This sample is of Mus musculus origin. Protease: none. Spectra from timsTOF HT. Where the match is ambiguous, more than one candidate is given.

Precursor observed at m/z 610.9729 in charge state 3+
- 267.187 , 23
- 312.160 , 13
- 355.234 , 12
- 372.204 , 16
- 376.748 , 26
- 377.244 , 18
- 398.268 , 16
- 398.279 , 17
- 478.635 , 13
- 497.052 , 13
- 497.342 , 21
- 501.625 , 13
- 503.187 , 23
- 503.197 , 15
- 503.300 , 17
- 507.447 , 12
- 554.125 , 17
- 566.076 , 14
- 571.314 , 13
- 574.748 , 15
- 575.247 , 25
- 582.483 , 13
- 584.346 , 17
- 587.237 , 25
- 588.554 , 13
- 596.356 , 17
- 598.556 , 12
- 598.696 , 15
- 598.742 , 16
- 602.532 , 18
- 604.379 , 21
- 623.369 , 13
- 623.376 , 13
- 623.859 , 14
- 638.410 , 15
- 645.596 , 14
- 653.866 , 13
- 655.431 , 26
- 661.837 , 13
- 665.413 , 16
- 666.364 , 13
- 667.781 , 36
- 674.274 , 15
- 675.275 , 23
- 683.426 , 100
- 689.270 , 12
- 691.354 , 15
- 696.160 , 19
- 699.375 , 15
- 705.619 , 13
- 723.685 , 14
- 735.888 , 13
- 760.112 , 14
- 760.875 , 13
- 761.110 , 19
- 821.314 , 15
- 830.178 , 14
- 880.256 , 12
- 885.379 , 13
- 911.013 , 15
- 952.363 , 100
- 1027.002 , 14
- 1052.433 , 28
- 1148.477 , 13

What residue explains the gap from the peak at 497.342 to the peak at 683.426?
The step is 186.084; tryptophan (W) has residue mass 186.079 and matches it.

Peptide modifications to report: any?
Modifications to report: none.

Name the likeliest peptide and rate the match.
GKVLVWPVDYSHWMN
Estimated confidence: very strong
Other possibilities: -

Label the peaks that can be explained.
683.43 (b6) | 952.36 (y7) | 667.78 (y10²⁺) | 655.43 (a6) | 587.24 (y4) | 503.19 (int. DYSH) | 497.34 (b5) | 398.28 (b4) | 665.41 (b6-H2O) | 574.75 (y9²⁺) | 691.35 (b12²⁺) | 674.27 (y5) | 1148.48 (y9)

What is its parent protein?
UDP-glucuronosyltransferase (Ugt2b36, Q3UEP4), residues 24 to 38.

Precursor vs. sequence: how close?
Calculation gives m/z 610.9714, hence an error of +2.5 ppm.

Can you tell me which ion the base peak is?
Ion b6 is the peak at m/z 683.426: the first 6 residues (GKVLVW), charge 1+.